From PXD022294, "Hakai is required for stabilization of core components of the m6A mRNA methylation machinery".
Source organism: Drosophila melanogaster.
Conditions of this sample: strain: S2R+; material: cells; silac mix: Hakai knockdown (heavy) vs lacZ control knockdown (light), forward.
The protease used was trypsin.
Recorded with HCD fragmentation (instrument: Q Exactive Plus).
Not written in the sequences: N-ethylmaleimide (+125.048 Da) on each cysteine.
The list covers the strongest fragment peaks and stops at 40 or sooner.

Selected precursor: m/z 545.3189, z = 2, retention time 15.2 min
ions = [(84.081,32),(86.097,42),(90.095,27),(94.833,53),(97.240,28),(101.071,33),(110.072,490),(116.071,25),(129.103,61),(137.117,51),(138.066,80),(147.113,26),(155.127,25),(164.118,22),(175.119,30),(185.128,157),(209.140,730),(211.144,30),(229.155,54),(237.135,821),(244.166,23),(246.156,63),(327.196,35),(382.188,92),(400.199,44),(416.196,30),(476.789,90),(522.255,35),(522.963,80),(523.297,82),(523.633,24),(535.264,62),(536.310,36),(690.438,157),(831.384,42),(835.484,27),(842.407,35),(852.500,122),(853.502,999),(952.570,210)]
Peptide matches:
- HVYGQALK(+8.01)R(+10.01), 98%
PTMs: a heavy SILAC label on K8 and a heavy SILAC label on R9
Theoretical neutral mass: 1088.6210 Da
Precursor error: +2.1 ppm
Bonds covered: 4 of 8
Species: Drosophila melanogaster
Neutral mass: 1088.623 Da
Annotation: imm(L/I) at 86.10 | imm(Q) at 101.07 | imm(H) at 110.07 | y1 at 185.13 | a2 at 209.14 | b2 at 237.14 | b3-H2O at 382.19 | b3 at 400.20 | y8²⁺ at 476.79 | precursor-H2O²⁺ at 536.31 | y6 at 690.44 | y7 at 853.50 | y8 at 952.57